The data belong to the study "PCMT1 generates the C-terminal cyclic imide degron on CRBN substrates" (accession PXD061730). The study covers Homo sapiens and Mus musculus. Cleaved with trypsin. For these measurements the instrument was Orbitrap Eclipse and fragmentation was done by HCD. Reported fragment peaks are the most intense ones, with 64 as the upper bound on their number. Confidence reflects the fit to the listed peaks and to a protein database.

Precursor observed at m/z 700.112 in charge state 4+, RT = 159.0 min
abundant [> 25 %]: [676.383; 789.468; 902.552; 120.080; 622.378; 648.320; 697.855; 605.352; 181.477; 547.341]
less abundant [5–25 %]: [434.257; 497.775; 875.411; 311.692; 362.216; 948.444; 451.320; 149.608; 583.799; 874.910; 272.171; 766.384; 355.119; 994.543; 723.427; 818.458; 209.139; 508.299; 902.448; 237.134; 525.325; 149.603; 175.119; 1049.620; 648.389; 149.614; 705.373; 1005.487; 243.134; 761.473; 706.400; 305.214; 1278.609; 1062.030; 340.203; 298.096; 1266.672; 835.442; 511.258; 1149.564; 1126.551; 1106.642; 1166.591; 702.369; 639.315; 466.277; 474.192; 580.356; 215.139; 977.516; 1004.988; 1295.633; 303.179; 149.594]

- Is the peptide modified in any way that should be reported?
  Yes, specifically a TMTpro tag on the N-terminus and carbamidomethylation on C8.

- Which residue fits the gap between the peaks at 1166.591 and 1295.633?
  The gap is 129.042, which matches glutamate (E), residue mass 129.043.

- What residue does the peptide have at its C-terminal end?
  Arginine (R)

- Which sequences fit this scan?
  (tmtpro)-ELELLFGC(cam)HVEGDAAETPPRPR
Confidence in the match: secure, 99%

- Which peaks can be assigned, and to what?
  120.08 [Imm-F], 175.12 [y1], 209.14 [int(HV-CO)], 215.14 [int(LE-CO)], 237.13 [int(HV)], 243.13 [int(LE)], 272.17 [y2], 298.10 [int(C(cam)H)], 303.18 [y5-NH3 2+], 305.21 [intact tag], 311.69 [y5 2+], 355.12 [int(GC(cam)H)], 362.22 [y6 2+], 434.26 [b1], 497.78 [y9 2+], 508.30 [y4-NH3], 511.26 [y14 3+], 525.33 [y4], 547.34 [b2], 583.80 [y11 2+], 605.35 [y5-NH3], 622.38 [y5], 639.32 [y12-H2O 2+], 648.32 [y12 2+], 648.39 [a3], 676.38 [b3], 697.86 [y13 2+], 702.37 [b9 2+], 706.40 [y6-NH3], 723.43 [y6], 761.47 [a4], 766.38 [y14 2+], 789.47 [b4], 835.44 [y7-NH3], 874.91 [y16 2+], 875.41 [y16 2+ M+1], 902.45 [b13 2+], 902.55 [b5], 948.44 [y17 2+], 977.52 [y9-NH3], 994.54 [y9], 1004.99 [y18 2+], 1005.49 [y18 2+ M+1], 1049.62 [b6], 1106.64 [b7], 1149.56 [y11-NH3], 1166.59 [y11], 1266.67 [b8], 1278.61 [y12-NH3], 1295.63 [y12]